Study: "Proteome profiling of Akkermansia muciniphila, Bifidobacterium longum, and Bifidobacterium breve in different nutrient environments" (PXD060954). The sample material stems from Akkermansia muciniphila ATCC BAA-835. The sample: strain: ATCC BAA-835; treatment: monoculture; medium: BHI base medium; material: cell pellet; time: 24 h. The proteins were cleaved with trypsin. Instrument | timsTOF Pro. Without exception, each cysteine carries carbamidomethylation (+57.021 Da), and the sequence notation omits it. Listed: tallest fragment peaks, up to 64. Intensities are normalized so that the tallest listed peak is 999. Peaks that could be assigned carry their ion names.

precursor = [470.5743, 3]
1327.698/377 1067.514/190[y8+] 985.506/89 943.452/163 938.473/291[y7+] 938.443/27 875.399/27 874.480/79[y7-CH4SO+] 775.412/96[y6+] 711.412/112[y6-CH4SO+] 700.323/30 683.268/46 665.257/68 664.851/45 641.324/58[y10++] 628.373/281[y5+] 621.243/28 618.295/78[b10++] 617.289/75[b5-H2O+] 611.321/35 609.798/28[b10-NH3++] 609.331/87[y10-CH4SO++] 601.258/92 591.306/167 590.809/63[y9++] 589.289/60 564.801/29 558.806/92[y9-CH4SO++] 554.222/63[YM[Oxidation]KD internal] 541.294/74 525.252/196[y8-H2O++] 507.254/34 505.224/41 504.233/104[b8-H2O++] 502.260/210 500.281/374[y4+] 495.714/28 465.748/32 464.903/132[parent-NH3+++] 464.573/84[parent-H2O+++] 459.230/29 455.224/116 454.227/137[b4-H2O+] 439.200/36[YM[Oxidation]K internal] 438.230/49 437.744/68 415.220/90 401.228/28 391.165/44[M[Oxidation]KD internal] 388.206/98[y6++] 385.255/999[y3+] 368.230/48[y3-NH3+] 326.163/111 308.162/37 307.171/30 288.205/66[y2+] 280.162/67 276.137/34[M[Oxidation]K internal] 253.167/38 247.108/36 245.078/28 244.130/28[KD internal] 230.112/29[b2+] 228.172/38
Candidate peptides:
1. QTLEYM[Oxidation]KDPIR	99%
Formula: C61H100N16O20S
Intensity explained: 62%
Cleavages seen: 10 of 10
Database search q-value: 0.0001
From protein: Type II and III secretion system protein (Amuc_1098, B2UR39)
Location: 158-168
Protein's organism: Akkermansia muciniphila
Observed mass: 1408.701 Da
Residues whose order the peaks leave open: none